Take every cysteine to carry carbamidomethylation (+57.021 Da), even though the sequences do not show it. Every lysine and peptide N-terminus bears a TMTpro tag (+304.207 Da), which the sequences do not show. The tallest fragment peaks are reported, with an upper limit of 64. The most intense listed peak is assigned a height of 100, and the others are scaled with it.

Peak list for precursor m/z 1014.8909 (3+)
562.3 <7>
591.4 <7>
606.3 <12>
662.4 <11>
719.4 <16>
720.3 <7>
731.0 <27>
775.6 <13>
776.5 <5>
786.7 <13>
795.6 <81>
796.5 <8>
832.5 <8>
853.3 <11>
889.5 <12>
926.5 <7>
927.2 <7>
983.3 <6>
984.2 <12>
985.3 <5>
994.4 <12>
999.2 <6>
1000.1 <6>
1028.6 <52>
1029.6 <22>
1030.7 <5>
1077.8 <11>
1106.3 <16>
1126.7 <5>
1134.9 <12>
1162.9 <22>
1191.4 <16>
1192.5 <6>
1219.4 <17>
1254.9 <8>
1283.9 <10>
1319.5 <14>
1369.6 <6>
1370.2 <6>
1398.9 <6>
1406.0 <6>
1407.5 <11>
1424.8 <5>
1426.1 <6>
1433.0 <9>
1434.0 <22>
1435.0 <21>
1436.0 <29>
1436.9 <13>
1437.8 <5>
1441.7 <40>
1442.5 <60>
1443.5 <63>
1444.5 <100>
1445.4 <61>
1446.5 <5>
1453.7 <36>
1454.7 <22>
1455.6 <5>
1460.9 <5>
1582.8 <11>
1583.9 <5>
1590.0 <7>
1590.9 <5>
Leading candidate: TANALNSTNFDEKPVIIASCLR [very strong]
Modified residues: only the fixed ones
Elemental formula: C120[13C]14H222N32[15N]4O41S
Theoretical neutral mass: 3041.6465 Da
Share of listed intensity explained: 47%
Backbone bonds with an ion: 15 of 21
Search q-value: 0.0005
Stretches of unproven order: S7-N9, P14-V15, S19-R22
Ion assignments: y5 (606.3), y6 (719.4), y7 (832.5), y9 (1028.6), y10 (1460.9), y10(2+) (731.0), y11 (1590.0), y11(2+) (795.6), y12(2+) (853.3), y13(2+) (926.5), y16(2+) (1077.8), y17(2+) (1134.9), y18(2+) (1191.4), y20(2+) (1283.9), y21(2+) (1319.5), b3 (591.4), b4 (662.4), b5 (775.6), b6 (889.5), b11 (1453.7), b12 (1582.8), b15(2+) (1106.3), b16(2+) (1162.9), b17(2+) (1219.4), b18(2+) (1254.9), b13-H2O(2+) (999.2), y6 13C (720.3), b5 13C (776.5), y9 13C (1029.6), b11 13C (1454.7), b12 13C (1583.9), y11 13C (1590.9)

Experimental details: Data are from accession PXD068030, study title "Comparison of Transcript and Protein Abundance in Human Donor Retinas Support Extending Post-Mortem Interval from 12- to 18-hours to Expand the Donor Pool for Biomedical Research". The sample originates from Homo sapiens. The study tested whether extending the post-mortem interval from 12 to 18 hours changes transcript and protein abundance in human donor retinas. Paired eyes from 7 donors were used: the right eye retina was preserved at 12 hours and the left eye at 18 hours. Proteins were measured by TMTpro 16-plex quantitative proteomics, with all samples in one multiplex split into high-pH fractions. Enzymatic digestion was performed using trypsin. MS2 spectra: CID, acquired on Orbitrap Eclipse. Fragment tolerance: 0.5 m/z.